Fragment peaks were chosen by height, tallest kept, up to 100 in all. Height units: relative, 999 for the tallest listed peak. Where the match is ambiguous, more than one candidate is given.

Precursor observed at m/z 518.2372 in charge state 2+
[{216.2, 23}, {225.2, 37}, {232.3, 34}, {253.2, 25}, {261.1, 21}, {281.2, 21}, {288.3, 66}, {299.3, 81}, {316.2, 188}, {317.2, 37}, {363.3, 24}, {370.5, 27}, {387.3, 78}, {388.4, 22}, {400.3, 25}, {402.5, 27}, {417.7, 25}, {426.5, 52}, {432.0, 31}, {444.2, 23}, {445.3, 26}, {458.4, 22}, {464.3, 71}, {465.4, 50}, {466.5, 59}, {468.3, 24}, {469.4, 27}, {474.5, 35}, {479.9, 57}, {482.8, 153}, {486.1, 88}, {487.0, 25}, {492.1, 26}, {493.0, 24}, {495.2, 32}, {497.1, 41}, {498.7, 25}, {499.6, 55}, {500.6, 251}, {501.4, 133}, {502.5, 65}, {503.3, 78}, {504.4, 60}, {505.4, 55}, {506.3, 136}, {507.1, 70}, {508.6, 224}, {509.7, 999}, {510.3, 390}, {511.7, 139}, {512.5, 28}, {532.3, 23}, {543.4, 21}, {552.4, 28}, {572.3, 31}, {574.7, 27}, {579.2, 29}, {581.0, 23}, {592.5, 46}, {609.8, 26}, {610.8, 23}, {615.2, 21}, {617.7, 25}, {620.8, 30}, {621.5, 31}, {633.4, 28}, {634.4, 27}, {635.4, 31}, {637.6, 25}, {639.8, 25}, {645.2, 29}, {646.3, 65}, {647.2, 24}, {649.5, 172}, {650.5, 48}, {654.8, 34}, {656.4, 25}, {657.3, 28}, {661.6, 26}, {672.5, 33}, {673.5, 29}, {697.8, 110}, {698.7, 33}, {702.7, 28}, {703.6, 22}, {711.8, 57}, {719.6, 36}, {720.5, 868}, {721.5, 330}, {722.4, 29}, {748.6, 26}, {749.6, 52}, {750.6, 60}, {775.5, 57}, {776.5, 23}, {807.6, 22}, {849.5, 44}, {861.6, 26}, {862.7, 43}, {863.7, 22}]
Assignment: WEAGQTMGR (very high)
Mods: none
Molecular formula: C43H66N14O14S
Share of listed intensity explained: 42%
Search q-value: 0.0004
Precursor neutral mass: 1034.460 Da
Order not shown by the fragments: G8-R9
Marked peaks: parent-H2O(2+) = 509.7, y7 = 720.5, y7 iso1 = 721.5, b2 = 316.2, y6 = 649.5, b3 = 387.3, y4 = 464.3, a2 = 288.3, y6 iso1 = 650.5, y8 = 849.5, y2 = 232.3, b5 = 572.3, b6-NH3 = 656.4, y3 = 363.3, b4 = 444.2, b3 iso1 = 388.4

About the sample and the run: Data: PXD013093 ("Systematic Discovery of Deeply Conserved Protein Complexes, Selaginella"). Taxon: Selaginella moellendorffii. The peptides result from digestion with trypsin. Spectrometer: Orbitrap Fusion Lumos. MS2 resolution: low (0.5 m/z tolerance).